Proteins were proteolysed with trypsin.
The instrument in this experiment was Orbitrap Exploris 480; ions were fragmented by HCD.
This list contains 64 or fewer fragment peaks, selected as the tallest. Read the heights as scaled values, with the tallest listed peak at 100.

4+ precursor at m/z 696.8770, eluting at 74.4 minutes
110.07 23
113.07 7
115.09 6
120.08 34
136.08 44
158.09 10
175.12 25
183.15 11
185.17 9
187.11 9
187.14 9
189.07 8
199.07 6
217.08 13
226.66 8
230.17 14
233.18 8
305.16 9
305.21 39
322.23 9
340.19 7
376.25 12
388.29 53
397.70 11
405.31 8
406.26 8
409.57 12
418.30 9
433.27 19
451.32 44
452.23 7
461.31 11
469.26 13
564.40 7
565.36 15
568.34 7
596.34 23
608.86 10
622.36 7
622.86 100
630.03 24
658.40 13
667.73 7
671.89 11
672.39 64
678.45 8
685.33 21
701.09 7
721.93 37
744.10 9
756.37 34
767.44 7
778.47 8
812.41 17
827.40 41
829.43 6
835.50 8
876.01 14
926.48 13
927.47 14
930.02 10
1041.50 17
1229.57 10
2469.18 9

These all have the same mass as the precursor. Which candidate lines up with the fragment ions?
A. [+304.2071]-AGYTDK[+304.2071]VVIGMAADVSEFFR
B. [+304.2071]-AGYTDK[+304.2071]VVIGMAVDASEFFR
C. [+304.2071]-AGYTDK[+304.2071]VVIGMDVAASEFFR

[+304.2071]-AGYTDK[+304.2071]VVIGMDVAASEFFR (C).

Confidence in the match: 99%
Ions assigned: 120.08: imm. F | 136.08: imm. Y | 158.09: y1-NH3 | 175.12: y1 | 189.07: GM internal | 199.07: TD-H2O internal | 217.08: TD internal | 305.16: y2-NH3 | 305.21: tag ion | 376.25: b1 | 433.27: b2 | 452.23: y3-NH3 | 469.26: y3 | 568.34: a3 | 596.34: b3 | 622.86: b6^2+ | 672.39: b7^2+ | 685.33: y5 | 721.93: b8^2+ | 756.37: y6 | 778.47: b9^2+ | 812.41: b5 | 827.40: y7 | 926.48: y8 | 927.47: y8 isotope | 930.02: b12^2+ | 1041.50: y9 | 1229.57: y11